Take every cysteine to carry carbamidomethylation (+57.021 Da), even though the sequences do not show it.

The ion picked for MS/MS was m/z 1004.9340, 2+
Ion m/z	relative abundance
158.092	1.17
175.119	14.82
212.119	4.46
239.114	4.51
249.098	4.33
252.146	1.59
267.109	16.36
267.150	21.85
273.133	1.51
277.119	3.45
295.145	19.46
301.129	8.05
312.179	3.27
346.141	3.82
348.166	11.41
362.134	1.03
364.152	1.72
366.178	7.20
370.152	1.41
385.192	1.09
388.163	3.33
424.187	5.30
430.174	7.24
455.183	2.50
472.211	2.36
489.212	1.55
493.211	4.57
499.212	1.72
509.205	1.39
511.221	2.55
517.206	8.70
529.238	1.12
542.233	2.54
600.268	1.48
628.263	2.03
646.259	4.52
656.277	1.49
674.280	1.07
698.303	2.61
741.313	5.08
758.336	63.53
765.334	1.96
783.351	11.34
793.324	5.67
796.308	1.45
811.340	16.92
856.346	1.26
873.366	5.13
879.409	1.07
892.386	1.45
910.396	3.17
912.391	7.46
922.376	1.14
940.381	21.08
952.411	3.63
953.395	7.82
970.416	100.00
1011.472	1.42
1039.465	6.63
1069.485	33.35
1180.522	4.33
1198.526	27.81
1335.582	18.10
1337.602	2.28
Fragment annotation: 158.09 [y1-NH3] | 175.12 [y1] | 239.11 [HE-CO internal] | 249.10 [HE-H2O internal] | 267.11 [HE internal] | 267.15 [a2] | 273.13 [YH-CO internal] | 277.12 [FE internal] | 295.15 [b2] | 301.13 [YH internal] | 312.18 [y2] | 346.14 [FES-H2O internal] | 348.17 [HEV-H2O internal] | 364.15 [FES internal] | 366.18 [HEV internal] | 370.15 [SYH-H2O internal] | 388.16 [SYH internal] | 424.19 [b3] | 430.17 [YHE internal] | 455.18 [y3-NH3] | 472.21 [y3] | 493.21 [b4-H2O] | 499.21 [PDGTQ internal] | 511.22 [b4] | 517.21 [ESYH internal] | 529.24 [YHEV internal] | 600.27 [y4] | 656.28 [b5-H2O] | 674.28 [b5] | 741.31 [y6-NH3] | 758.34 [y6] | 783.35 [a6] | 793.32 [b6-H2O] | 811.34 [b6] | 856.35 [y7-NH3] | 873.37 [y7] | 912.39 [a7] | 922.38 [b7-H2O] | 940.38 [b7] | 952.41 [y8-H2O] | 953.40 [y8-NH3] | 970.42 [y8] | 1039.47 [b8] | 1069.49 [y9] | 1180.52 [y10-H2O] | 1198.53 [y10] | 1335.58 [y11]
Suggested sequence: FFESYHEVPDGTQCHR
Certainty: 99%
Formula: C88H121N25O28S
Monoisotopic mass: 2007.8534 Da
Share of listed intensity explained: 93%
Backbone bonds with an ion: 13 of 15
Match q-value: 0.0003
Protein: NADH dehydrogenase [ubiquinone] 1 alpha subcomplex subunit 11 (Ndufa11, Q9D8B4)
Residues: 5-20
Organism: Mus musculus

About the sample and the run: Sampled organism(s): Mus musculus. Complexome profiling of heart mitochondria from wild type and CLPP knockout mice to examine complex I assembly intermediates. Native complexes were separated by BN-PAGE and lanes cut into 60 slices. Recorded for this sample: material: heart mitochondria; extract: digitonin, BN-PAGE gel slices. Proteins were proteolysed with trypsin. Data were collected on Q Exactive. The software merged each recognised isotope cluster into one peak at charge 1.